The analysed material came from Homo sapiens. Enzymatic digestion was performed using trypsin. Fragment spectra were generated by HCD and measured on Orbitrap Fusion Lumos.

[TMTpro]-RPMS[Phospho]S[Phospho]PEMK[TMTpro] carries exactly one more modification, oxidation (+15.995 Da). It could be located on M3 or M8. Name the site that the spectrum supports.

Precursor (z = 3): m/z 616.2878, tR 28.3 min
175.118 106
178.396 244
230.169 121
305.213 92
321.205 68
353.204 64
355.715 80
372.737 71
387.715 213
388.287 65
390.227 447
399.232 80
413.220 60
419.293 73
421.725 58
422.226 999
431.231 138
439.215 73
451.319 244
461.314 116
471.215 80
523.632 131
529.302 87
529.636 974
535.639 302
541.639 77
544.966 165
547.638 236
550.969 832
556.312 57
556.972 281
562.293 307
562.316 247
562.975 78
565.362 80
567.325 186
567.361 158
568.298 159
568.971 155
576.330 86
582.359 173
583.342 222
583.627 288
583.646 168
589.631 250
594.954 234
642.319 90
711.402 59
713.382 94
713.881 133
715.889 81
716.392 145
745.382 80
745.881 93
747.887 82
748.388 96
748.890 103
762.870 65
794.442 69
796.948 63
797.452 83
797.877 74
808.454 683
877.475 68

Ion(s) b3++ at 353.204, y2 at 582.359 and y4 at 808.454: match for M3, no match for M8. The peptide is [TMTpro]-RPM[Oxidation]S[Phospho]S[Phospho]PEMK[TMTpro], with the modification on M3.

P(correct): 99%
Fragment matches: tag ion 305.213, b3++ 353.204, b4-H3PO4++ 387.715, y1 451.319, b1 461.314, b5-H3PO4++ 471.215, y2 582.359, precursor-H3PO4+++ 583.627, precursor-CH4SO+++ 594.954, y3 711.402, y4 808.454, y5-H3PO4 877.475